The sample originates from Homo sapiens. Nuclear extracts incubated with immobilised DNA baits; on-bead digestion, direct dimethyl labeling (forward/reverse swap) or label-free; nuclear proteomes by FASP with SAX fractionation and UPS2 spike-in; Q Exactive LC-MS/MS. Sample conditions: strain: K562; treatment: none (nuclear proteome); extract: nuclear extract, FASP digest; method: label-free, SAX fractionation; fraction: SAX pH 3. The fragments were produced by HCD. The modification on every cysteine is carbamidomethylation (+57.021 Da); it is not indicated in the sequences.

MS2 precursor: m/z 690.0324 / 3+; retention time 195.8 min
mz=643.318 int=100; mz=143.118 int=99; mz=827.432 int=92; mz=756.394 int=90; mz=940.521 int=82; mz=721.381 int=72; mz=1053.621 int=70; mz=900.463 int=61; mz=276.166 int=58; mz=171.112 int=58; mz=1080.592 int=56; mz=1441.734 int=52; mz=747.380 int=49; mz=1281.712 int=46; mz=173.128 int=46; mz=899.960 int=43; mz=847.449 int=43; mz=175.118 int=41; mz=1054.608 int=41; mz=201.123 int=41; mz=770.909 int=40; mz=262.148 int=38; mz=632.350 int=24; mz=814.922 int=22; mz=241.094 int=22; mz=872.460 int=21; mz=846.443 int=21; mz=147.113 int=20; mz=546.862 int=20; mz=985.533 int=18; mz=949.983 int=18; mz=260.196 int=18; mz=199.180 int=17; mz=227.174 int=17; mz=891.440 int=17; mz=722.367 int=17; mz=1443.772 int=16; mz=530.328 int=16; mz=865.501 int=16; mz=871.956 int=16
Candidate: GLVGNSVCDILLALHTETR [99%]
Modified residues: only the fixed ones | Calculated mass: 2067.0783 Da | Precursor error: -1.4 ppm | Matched intensity: 65% | Species: Homo sapiens | Residues whose order the peaks leave open: G1-L2, G4-S6, D9-I10, H15-E17
Marked peaks: 175.118 y1 +R, 276.166 y2 +T, 643.318 y5 +HTE, 756.394 y6 +L, 827.432 y7 +A, 940.521 y8 +L, 1053.621 y9 +L, 1281.712 y11 +DI, 1441.734 y12 +C, 721.381 y12²⁺, 770.909 y13²⁺ +V, 899.960 y16²⁺ +GNS, 171.112 b2 +GL, 632.350 y11-H2O²⁺, 891.440 y16-NH3²⁺, 143.118 a2, 199.180 internal-IL-CO, 227.174 internal-IL, 900.463 y16²⁺ 13C